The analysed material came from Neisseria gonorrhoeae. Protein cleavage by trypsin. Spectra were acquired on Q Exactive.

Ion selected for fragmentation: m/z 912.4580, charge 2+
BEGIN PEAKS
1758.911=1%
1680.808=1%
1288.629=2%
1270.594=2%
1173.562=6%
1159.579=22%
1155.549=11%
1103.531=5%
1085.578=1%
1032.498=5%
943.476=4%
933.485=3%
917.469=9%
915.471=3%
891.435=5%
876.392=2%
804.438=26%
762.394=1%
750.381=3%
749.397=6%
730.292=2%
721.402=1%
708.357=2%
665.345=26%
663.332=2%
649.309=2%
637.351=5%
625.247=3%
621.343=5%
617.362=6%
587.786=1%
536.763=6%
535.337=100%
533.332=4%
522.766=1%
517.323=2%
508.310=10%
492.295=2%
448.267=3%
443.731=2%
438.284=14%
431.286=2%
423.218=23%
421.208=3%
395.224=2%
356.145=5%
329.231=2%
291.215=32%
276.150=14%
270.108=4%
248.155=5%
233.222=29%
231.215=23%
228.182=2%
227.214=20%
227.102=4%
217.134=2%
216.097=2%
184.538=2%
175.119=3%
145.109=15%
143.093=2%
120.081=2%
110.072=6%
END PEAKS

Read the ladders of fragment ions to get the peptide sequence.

The neutral mass of the precursor (m/z 912.4580, 2+) is 1822.901 Da.

Start at 19.018 (water plus a proton) and follow the y series from the C-terminus:
y1 291.215: +272.197 = K(+144.10)
y2 438.284: +147.069 = F
y3 535.337: +97.053 = P
y? 804.438: +269.101 = a gap of unknown composition
y? 933.485: +129.047 = E
y? 1159.579: +226.094 = a gap that could be E + P
y? 1288.629: +129.050 = E
End of the y ladder to MH+: 535.28 = a gap of unknown composition

b ions read from the N-terminal end; the starting point is a proton (1.007):
b1 276.150: +275.143 = M with the terminal +144.10
b2 423.218: +147.068 = F
b4 665.345: +242.127 = a gap that could be E + L/I
b5 762.394: +97.049 = P
b6 891.435: +129.041 = E

Across the two ladders, b 423.218 to the complement of y 1288.629: 113.07 = L/I

Sequence with mass gaps: (+144.10)-MFLEPEE[269.101 Da]PFK(+144.10). Leu and Ile weigh the same, so both are written L.

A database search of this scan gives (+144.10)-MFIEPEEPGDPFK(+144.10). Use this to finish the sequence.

PGD accounts for the 269.101 gap (calc. 269.101).
Its calculated mass is 1822.906 Da, and the precursor gives 1822.901.

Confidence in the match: very strong, 99%
Peak assignments: 291.215 y1; 438.284 y2; 535.337 y3; 804.438 y6; 933.485 y7; 1159.579 y9; 1288.629 y10; 276.150 b1; 423.218 b2; 665.345 b4; 762.394 b5; 891.435 b6; 517.323 y3-H2O; 915.471 y7-H2O; 522.766 y8-H2O++; 248.155 a1; 395.224 a2; 508.310 a3; 637.351 a4; 227.102 int. EP; 270.108 int. PGD; 356.145 int. EPE; 625.247 int. PEEPGD; 120.081 immonium F; 145.109 cleaved tag